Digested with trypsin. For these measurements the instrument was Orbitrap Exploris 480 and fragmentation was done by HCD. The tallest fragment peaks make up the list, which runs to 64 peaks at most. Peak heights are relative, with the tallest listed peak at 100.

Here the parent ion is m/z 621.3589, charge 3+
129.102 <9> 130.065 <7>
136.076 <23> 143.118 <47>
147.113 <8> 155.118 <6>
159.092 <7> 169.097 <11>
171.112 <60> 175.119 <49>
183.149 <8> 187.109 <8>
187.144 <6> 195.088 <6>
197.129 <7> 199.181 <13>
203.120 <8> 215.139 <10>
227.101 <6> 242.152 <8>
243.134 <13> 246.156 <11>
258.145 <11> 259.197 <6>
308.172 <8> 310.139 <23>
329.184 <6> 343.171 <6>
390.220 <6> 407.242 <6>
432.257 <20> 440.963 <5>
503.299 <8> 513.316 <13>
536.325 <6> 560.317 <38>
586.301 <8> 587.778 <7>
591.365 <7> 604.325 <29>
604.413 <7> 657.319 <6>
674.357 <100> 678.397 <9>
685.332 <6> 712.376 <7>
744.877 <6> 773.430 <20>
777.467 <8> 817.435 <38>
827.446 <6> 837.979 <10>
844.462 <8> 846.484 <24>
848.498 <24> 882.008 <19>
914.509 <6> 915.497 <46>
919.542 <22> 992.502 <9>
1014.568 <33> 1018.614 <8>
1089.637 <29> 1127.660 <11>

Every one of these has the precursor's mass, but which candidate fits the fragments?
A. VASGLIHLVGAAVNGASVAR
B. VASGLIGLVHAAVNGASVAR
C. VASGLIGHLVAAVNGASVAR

(C)

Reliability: 99%
Fragment assignments:
674.357 → y7
171.112 → b2
175.119 → y1
143.118 → a2
915.497 → y10
560.317 → y6
1014.568 → y11
1089.637 → b12
848.498 → b9
846.484 → y18++
773.430 → y8
432.257 → y4
882.008 → y19++
1127.660 → y12
246.156 → y2
169.097 → int(SV-H2O)
258.145 → b3
837.979 → y18-NH3++
844.462 → y9
242.152 → int(VAA)
1018.614 → b11
503.299 → y5
187.109 → int(SV)
308.172 → int(IGH)
827.446 → y9-NH3
195.088 → int(GH)
536.325 → b12-H2O++
407.242 → int(GHLV)
329.184 → int(ASGL)